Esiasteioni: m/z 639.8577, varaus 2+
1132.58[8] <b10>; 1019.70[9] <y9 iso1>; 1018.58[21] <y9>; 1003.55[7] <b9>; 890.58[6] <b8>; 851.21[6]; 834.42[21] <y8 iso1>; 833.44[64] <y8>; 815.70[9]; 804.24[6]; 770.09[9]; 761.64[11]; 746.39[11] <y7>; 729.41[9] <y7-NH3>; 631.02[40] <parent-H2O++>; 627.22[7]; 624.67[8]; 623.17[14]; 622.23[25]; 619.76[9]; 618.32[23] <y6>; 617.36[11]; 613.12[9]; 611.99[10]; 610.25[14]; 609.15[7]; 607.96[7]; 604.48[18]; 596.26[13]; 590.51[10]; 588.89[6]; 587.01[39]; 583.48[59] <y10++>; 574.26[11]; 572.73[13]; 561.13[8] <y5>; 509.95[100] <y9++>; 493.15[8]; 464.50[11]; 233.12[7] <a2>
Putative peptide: IFK[Carbamidomethyl]SQGTALEK
Confidence: good
Mods: carbamidomethylation on K3; Chemical formula: C57H95N15O18; Theoretical neutral mass: 1277.6980 Da; Backbone bonds with an ion: 9 of 10; Protein match: Malate dehydrogenase, cytoplasmic (Mdh1, P14152); Position in protein: 108-118; Species: Mus musculus; Precursor neutral mass: 1277.701 Da

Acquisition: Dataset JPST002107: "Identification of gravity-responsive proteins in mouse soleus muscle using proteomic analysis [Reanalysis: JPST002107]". The sample is from Mus musculus. Soleus muscle proteins, apparently split into soluble and insoluble fractions, tryptic digestion, LC-MS/MS data-dependent acquisition on LTQ Orbitrap Elite; Mascot search against UniProt, 1% FDR; label-free quantification in Progenesis. Protein cleavage by trypsin. Tandem mass spectra were obtained on LTQ Orbitrap Elite by means of CID fragmentation. Expect fragment mass errors of up to 0.5 m/z.